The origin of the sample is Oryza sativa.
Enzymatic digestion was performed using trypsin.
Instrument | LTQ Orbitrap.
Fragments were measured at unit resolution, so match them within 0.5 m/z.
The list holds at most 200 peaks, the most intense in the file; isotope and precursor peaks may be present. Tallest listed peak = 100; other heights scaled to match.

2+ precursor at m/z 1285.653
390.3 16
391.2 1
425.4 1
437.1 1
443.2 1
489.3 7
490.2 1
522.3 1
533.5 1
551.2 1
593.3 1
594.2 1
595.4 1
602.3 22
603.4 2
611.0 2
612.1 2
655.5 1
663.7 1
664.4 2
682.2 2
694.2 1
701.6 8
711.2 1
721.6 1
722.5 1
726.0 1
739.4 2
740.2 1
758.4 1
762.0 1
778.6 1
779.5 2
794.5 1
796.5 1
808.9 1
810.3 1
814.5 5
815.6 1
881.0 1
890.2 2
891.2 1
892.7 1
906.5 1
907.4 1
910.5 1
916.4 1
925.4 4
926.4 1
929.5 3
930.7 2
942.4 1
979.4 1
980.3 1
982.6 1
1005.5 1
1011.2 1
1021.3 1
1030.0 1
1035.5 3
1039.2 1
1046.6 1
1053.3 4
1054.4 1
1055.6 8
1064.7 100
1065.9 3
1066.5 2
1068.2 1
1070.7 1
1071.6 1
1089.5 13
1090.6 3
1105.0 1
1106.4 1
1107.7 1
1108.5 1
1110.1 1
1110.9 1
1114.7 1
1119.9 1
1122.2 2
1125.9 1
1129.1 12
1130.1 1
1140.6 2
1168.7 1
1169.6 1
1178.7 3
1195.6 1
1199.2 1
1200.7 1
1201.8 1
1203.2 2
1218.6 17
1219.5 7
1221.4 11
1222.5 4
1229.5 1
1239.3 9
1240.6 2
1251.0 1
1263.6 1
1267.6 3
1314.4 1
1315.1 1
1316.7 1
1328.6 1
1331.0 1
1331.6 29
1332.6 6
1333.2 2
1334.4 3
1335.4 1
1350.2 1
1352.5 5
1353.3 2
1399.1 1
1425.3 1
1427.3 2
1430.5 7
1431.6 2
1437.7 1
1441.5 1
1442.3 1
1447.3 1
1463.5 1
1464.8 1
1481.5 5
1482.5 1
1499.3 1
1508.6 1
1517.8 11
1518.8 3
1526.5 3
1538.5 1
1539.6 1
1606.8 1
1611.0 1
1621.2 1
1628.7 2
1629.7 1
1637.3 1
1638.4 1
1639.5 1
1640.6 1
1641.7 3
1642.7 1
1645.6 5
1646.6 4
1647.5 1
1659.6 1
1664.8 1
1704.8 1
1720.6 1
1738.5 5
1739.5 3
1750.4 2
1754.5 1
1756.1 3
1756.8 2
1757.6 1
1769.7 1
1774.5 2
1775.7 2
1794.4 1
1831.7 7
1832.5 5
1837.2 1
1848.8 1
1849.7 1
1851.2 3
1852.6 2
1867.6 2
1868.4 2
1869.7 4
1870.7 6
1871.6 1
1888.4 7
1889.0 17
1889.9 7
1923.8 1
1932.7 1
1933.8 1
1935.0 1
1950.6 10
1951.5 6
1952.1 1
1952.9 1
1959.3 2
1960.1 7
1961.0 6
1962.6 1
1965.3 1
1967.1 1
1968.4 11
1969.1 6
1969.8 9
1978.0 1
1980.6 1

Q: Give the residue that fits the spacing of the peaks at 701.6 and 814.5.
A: A difference of 112.9 is observed; it matches leucine or isoleucine (L/I), residue mass 113.1.

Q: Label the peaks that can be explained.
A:
390.3 y4
489.3 y5
602.3 y6
701.6 y7
814.5 y8
929.5 y9
1089.5 y10
1218.6 y11
1331.6 y12
1517.8 y14
1889.0 y18
1960.1 y19
1064.7 y21 2+
1129.1 y22 2+
1178.7 y23 2+
682.2 b7
925.4 b10
1053.3 b11
1140.6 b12
1239.3 b13
1352.5 b14
1641.7 b16
1969.1 b19
664.4 b7-H2O
1035.5 b11-H2O
1221.4 b13-H2O
391.2 y4 isotope
490.2 y5 isotope
603.4 y6 isotope
815.6 y8 isotope
926.4 b10 isotope
930.7 y9 isotope
1054.4 b11 isotope
1090.6 y10 isotope
1219.5 y11 isotope
1332.6 y12 isotope
1353.3 b14 isotope
1518.8 y14 isotope
1642.7 b16 isotope
1889.9 y18 isotope
1961.0 y19 isotope

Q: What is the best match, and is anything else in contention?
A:
#1 LTVEPAAGGEQSVLEC[Carbamidomethyl]DIVLVSAGR, 0.99